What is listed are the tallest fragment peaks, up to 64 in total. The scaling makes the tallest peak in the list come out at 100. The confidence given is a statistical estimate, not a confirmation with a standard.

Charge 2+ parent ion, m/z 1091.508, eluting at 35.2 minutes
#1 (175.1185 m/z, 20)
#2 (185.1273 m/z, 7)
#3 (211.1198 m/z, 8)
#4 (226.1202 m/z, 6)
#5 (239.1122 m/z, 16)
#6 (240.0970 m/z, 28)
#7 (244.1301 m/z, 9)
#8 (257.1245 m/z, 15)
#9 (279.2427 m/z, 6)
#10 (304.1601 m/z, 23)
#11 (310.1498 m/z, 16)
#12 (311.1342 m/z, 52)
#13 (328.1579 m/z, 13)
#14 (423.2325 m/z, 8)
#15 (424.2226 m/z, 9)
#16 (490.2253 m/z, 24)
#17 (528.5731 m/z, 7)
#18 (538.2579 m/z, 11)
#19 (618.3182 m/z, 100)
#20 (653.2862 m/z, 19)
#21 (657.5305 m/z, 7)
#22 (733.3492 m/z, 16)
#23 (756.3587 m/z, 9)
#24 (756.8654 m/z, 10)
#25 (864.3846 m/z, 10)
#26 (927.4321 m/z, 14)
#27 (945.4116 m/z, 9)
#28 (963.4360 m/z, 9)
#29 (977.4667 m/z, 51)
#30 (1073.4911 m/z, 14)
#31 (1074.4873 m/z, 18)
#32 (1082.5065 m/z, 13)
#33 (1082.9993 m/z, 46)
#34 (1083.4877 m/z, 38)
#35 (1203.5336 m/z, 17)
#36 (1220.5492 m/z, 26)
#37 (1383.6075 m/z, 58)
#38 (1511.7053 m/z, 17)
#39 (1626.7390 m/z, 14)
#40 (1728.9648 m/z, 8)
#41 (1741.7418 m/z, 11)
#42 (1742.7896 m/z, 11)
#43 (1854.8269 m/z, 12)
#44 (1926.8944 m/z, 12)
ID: QQALDDKYQDLMDKGEER
Confidence: 0.99
Mods: none | Theoretical neutral mass: 2181.0008 Da | Share of listed intensity explained: 85% | Bond coverage: 14 of 17 | Measured neutral mass: 2181.001 Da | Residues whose order the peaks leave open: Q9-D10, G15-E16
Marked peaks: 618.3182 y5; 1383.6075 y11; 311.1342 b3-NH3; 977.4667 y8; 1082.9993 precursor-NH3^2; 240.0970 b2-NH3; 1220.5492 y10; 490.2253 y4; 304.1601 y2; 175.1185 y1; 653.2862 b6-H2O; 1074.4873 y9-H2O; 1203.5336 y10-NH3; 1511.7053 y12; 733.3492 y6; 239.1122 b2-H2O; 310.1498 b3-H2O; 257.1245 b2; 1626.7390 y13; 1073.4911 b9-NH3; 1082.5065 precursor-H2O^2; 328.1579 b3; 1854.8269 y15; 538.2579 b5-H2O; 1741.7418 y14; 864.3846 y7; 756.8654 y12^2+i; 244.1301 int DK; 756.3587 y12^2; 963.4360 y16^2; 424.2226 b4-NH3; 423.2325 b4-H2O; 185.1273 int AL

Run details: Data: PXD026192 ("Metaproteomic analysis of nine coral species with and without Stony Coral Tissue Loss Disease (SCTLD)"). Experimental condition: organism: Dichocoenia stokesii; material: coral nubbin (tissue with skeleton). Digestion was done with trypsin. Data were collected on Orbitrap Fusion Lumos.